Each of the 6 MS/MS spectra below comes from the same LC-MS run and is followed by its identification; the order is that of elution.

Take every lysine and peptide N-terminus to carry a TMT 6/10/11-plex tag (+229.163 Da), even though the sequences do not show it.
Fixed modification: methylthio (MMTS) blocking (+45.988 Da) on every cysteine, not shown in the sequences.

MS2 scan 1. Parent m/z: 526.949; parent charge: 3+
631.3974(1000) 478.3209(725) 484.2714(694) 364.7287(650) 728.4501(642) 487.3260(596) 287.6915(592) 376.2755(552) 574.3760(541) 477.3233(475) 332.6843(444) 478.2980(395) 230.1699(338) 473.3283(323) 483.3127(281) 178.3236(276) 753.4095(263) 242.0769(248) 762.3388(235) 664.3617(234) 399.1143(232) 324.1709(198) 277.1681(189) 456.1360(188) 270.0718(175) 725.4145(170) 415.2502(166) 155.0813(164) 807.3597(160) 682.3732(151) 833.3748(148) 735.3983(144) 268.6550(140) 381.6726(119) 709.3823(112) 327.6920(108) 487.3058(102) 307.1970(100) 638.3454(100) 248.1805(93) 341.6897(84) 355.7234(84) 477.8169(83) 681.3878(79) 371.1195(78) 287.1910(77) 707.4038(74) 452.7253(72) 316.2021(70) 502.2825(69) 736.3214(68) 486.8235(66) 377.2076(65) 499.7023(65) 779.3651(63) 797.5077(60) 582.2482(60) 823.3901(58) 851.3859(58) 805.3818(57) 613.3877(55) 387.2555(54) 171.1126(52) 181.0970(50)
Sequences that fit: {"GQS(ph)PTAPGPTK": "99%"}
Fragment matches: 631.3974 (y4); 484.2714 (b3-H3PO4); 364.7287 (y5 2+); 728.4501 (y5); 287.6915 (y3 2+); 376.2755 (y1); 574.3760 (y3); 477.3233 (y2); 230.1699 (whole tag); 753.4095 (b6-H3PO4); 762.3388 (b5-H2O); 415.2502 (b2); 155.0813 (int. PG); 682.3732 (b5-H3PO4); 833.3748 (b6-H2O); 307.1970 (y4-H2O 2+); 355.7234 (y5-H2O 2+); 287.1910 (b1); 316.2021 (y4 2+); 582.2482 (b3); 823.3901 (a6); 851.3859 (b6); 613.3877 (y4-H2O); 387.2555 (a2)

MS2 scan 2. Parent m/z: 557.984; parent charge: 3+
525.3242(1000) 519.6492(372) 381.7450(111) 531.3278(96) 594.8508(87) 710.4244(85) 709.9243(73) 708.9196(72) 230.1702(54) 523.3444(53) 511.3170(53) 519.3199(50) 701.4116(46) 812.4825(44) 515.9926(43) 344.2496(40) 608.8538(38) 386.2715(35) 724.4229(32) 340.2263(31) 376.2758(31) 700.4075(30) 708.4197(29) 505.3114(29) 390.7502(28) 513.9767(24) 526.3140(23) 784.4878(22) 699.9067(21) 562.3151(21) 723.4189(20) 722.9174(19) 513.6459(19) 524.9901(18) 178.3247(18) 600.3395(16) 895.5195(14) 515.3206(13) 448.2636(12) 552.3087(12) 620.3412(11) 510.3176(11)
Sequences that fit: {"RPISET(ph)RFK": "90%", "RPIS(ph)ETRFK": "10%"}
The fragments leave the site open.
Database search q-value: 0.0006
Fragment matches (top candidate): 525.3242 (prec-H3PO4 3+); 381.7450 (y4-H3PO4 2+); 594.8508 (y8-H3PO4 2+); 230.1702 (whole tag); 523.3444 (y2); 812.4825 (b5); 386.2715 (b1); 340.2263 (y3 2+); 376.2758 (y1); 526.3140 (b7-H3PO4 2+); 784.4878 (a5); 895.5195 (b6-H3PO4); 448.2636 (b6-H3PO4 2+); 552.3087 (prec-NH3 3+)

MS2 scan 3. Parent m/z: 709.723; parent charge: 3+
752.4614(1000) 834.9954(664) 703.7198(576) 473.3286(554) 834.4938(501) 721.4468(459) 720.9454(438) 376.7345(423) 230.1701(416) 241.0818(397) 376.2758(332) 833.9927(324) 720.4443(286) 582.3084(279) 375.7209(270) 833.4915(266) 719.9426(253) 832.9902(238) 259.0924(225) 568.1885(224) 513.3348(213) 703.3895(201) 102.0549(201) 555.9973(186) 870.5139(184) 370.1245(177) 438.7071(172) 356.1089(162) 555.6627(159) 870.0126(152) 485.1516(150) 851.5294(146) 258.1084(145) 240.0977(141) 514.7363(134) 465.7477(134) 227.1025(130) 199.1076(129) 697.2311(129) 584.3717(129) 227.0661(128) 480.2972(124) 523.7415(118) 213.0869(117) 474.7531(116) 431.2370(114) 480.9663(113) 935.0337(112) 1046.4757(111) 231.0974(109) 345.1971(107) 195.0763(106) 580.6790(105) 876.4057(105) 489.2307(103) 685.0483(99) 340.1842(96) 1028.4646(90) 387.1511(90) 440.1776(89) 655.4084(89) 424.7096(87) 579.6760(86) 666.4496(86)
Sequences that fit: {"DPAS(ph)PVTSLVVPAAHK": "99%"}
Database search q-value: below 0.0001
Fragment matches: 752.4614 (y5); 703.7198 (prec-H2O 3+); 376.7345 (y5 2+); 230.1701 (whole tag); 376.2758 (y1); 582.3084 (b4-H3PO4); 513.3348 (y2); 851.5294 (y6); 584.3717 (y3); 1046.4757 (b8-H2O); 345.1971 (b1); 876.4057 (b6); 655.4084 (y4)

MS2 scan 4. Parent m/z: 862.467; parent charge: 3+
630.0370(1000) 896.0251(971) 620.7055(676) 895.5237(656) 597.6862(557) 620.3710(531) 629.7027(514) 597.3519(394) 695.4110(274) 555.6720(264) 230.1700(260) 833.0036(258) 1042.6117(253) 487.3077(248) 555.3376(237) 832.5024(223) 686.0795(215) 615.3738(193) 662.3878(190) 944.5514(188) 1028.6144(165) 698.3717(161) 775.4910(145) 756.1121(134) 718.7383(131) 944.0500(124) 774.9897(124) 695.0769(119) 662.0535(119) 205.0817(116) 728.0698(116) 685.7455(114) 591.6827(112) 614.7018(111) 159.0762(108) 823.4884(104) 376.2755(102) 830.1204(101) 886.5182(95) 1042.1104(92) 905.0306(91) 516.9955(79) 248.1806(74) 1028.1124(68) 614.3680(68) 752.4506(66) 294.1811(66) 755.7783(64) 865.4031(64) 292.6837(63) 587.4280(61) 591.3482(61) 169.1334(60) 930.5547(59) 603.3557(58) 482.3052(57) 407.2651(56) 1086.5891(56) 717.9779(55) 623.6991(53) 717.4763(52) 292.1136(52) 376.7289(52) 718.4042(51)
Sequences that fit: {"KAASFLKDDGS(ph)PPVLSAD": "99%"}
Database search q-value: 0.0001
Fragment matches: 896.0251 (b11-H3PO4 2+ isotope); 895.5237 (b11-H3PO4 2+); 230.1700 (whole tag); 833.0036 (b9 2+ isotope); 832.5024 (b9 2+); 944.5514 (b12-H3PO4 2+ isotope); 698.3717 (y7); 775.4910 (b8 2+ isotope); 944.0500 (b12-H3PO4 2+); 774.9897 (b8 2+); 205.0817 (y2); 1042.1104 (b14-H3PO4 2+); 587.4280 (b1); 482.3052 (b5 2+); 717.9779 (b7 2+ isotope); 717.4763 (b7 2+); 292.1136 (y3)

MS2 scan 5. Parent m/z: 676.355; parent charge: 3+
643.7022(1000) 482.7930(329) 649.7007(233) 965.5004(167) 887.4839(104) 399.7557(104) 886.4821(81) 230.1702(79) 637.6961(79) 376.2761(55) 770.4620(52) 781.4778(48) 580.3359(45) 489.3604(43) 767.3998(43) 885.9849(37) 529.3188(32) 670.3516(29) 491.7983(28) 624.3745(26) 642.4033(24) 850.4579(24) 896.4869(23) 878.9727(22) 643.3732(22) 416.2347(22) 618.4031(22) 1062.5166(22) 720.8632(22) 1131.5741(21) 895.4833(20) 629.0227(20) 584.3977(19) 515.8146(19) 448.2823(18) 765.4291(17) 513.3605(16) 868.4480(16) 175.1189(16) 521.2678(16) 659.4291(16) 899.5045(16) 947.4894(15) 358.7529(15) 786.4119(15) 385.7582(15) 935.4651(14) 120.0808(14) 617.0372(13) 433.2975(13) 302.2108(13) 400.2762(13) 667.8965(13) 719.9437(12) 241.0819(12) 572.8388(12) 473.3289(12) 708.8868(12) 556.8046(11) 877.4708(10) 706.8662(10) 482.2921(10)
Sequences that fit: {"GELLRPS(ph)PTCEIK": "99%"}
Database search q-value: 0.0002
Fragment matches: 482.7930 (b7-H3PO4 2+); 965.5004 (y6); 399.7557 (b5 2+); 230.1702 (whole tag); 376.2761 (y1); 781.4778 (b5-NH3); 489.3604 (y2); 767.3998 (y4); 529.3188 (b3); 670.3516 (prec-H2O 3+); 642.4033 (b4); 416.2347 (b2); 618.4031 (y3); 720.8632 (b11-H3PO4 2+); 1131.5741 (y8-H3PO4); 448.2823 (b6 2+); 868.4480 (y5); 947.4894 (y6-H2O)

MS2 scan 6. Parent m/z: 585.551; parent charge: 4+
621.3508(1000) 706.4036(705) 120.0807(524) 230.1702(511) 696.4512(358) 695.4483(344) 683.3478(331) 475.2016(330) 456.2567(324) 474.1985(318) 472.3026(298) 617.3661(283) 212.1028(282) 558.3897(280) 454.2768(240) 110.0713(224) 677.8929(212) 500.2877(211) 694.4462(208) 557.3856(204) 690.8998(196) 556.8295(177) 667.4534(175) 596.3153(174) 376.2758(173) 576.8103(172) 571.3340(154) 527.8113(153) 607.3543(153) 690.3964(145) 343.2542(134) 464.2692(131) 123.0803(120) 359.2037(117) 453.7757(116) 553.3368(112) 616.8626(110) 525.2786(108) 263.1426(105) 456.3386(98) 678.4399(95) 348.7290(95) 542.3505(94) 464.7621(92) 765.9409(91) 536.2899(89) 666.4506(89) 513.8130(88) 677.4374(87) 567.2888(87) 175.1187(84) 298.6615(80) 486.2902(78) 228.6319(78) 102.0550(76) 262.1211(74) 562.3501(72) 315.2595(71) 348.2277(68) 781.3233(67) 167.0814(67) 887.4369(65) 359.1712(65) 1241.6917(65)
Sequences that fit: {"LRLEEELELGFSAS(ph)PPSR": "99%"}
Fragment matches: 621.3508 (b8 2+); 706.4036 (b10 2+); 120.0807 (imm. F); 230.1702 (whole tag); 683.3478 (y7-H3PO4); 456.2567 (y4); 677.8929 (b9 2+); 500.2877 (b6 2+); 556.8295 (b7 2+); 596.3153 (y6-H3PO4); 343.2542 (b1); 359.2037 (y3); 525.2786 (y5-H3PO4); 263.1426 (y5-H3PO4 2+); 175.1187 (y1); 298.6615 (y6-H3PO4 2+); 228.6319 (y4 2+); 102.0550 (imm. E); 315.2595 (a1); 781.3233 (y7); 887.4369 (y9-H3PO4); 1241.6917 (b8)

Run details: Origin (species): Mus musculus. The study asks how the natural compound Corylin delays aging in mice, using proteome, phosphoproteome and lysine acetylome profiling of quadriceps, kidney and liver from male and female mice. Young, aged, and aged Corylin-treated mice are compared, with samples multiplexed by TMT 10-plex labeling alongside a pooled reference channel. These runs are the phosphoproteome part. Conditions of this sample: strain: C57BL/6J; material: quadriceps muscle; extract: TiO2 phosphopeptide enrichment (acetyl-lysine flow-through); sex: male; mixed groups: young, aged, aged + Corylin, pooled reference. The protease here was trypsin. Instrument = Orbitrap Fusion Lumos.